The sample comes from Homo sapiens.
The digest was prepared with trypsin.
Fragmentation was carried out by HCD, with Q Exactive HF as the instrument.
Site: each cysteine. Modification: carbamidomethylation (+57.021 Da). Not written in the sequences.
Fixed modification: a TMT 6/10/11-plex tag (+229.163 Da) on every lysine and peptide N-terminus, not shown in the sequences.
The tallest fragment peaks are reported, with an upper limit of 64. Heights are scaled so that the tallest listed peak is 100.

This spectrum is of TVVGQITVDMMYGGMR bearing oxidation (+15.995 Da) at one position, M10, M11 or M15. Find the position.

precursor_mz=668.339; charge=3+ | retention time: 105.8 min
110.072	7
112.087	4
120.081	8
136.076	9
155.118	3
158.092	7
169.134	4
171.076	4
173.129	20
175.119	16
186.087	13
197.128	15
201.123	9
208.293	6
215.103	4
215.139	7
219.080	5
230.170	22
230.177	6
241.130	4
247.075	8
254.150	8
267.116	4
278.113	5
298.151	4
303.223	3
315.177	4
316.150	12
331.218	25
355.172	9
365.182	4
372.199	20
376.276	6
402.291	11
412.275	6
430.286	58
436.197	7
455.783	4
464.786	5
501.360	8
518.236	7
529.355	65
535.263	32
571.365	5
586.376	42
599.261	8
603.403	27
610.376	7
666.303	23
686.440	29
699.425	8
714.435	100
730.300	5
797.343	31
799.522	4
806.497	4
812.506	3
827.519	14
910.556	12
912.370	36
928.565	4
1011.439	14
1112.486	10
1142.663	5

When tested against y4 at 436.197 and y5 at 599.261, the placement at M15 holds and the placement at M11 does not. With the modification on M15 there is a fit to y4 at 436.197, y5 at 599.261 and y6 at 730.300; with it on M10 there is not. The modification is placed on M15, which gives TVVGQITVDMMYGGM(+15.99)R.

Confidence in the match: firm, 99%
Assigned peaks: y1 175.119, y4 436.197, y5 599.261, y6 730.300, b1 331.218, b2 430.286, b3 529.355, b4 586.376, b5 714.435, b6 827.519, b7 928.565, b9 1142.663, y1-NH3 158.092, y3-CH4SO 315.177, y4-CH4SO 372.199, y5-CH4SO 535.263, y6-CH4SO 666.303, y7-CH4SO 797.343, y8-CH4SO 912.370, y9-CH4SO 1011.439, y10-CH4SO 1112.486, b2-H2O 412.275, b7-H2O 910.556, a1 303.223, a2 402.291, a3 501.360, a5 686.440, a6 799.522, int TV-CO 173.129, int GQ 186.087, int IT-H2O 197.128, int TV 201.123, int VD 215.103, int IT 215.139, int DM-CO 219.080, int DM 247.075, int YGG 278.113, int TVD 316.150, Imm-R-NH3 112.087, Imm-Y 136.076, tag ion 230.170